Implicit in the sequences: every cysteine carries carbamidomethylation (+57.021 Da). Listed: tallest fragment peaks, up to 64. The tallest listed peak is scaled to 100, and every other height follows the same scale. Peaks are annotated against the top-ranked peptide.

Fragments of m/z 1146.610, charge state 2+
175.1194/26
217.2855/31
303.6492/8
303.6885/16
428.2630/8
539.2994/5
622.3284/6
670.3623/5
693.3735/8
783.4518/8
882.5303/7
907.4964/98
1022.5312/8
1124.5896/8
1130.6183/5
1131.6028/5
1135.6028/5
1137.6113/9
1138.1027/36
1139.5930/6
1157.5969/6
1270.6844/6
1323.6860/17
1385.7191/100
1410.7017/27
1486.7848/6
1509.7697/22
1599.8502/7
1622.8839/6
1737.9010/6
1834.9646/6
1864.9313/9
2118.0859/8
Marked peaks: 1385.7191 -> b13 | 907.4964 -> y8 | 1138.1027 -> precursor-NH3(2+) | 1410.7017 -> y13 | 175.1194 -> y1 | 1509.7697 -> y14 | 1323.6860 -> y12 | 1864.9313 -> y17 | 1137.6113 -> precursor-H2O(2+) | 2118.0859 -> b20 | 1022.5312 -> y9 | 693.3735 -> y6 | 428.2630 -> b4 | 783.4518 -> b7 | 882.5303 -> b8 | 1599.8502 -> b15 | 1139.5930 -> b11-H2O | 1270.6844 -> b12 | 1486.7848 -> b14 | 1622.8839 -> y15 | 622.3284 -> y5 | 1157.5969 -> b11 | 1135.6028 -> y10 | 670.3623 -> b6 | 539.2994 -> b5-NH3
Match: SALRQNIVSGMLDTIAYNVAR
Confidence: 99%
Runners-up: none found
PTMs: none | Monoisotopic mass: 2291.2056 Da | Backbone bonds with an ion: 12 of 20 | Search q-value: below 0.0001 | Source protein: Phenylalanine--tRNA ligase beta subunit (pheT, Q8CWX2) | Residues: 548-568 | Stretches of unproven order: S1-R4, Q5-N6, G10-M11, Y17-A20

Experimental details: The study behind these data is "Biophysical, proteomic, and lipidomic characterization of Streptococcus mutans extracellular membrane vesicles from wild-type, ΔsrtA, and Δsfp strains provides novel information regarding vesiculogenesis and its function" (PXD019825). Material from Streptococcus mutans serotype C was analysed. Sample conditions: material: cytoplasmic membrane; medium: Terleckyj defined medium; genotype: wild type. The protease here was trypsin. Data acquired on Q Exactive HF.